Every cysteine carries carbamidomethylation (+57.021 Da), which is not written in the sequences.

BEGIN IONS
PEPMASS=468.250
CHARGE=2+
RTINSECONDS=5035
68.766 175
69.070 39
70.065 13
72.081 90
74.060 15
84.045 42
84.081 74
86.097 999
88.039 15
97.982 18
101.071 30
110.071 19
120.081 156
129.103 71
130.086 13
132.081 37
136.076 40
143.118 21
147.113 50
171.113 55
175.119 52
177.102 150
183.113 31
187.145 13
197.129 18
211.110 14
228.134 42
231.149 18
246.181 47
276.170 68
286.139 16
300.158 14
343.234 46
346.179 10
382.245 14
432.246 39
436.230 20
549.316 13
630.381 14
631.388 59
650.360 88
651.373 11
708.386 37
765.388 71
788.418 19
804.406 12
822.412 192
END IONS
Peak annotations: 175.119 -> y(1), 436.230 -> y(3), 549.316 -> y(4), 650.360 -> y(5), 765.388 -> y(6), 822.412 -> y(7), 171.113 -> b(2), 286.139 -> b(3), 804.406 -> y(7)-H2O, 143.118 -> a(2), 228.134 -> internal-IN, 74.060 -> imm(T), 86.097 -> imm(L/I), 88.039 -> imm(D), 120.081 -> imm(F)
Call: IGDTINFR 99%
PTMs: none
Molecular formula: C41H66N12O13
Intensity explained: 57%
Bond coverage: 6 of 7
From protein: NADH-cytochrome b5 reductase (hpo-19, O16521)
Protein positions: 144-151
Neutral mass: 934.485 Da

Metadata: Organism of origin: Caenorhabditis elegans. Recorded for this sample: material: whole animals, neuronal proteins labelled by TurboID; genotype: pkc-1(nj3) loss of function; pan-neuronal TurboID; time: young adult; extract: streptavidin-enriched proteins, total peptides. Enzyme used for proteolysis: trypsin. Data were collected with HCD fragmentation on Q Exactive HF.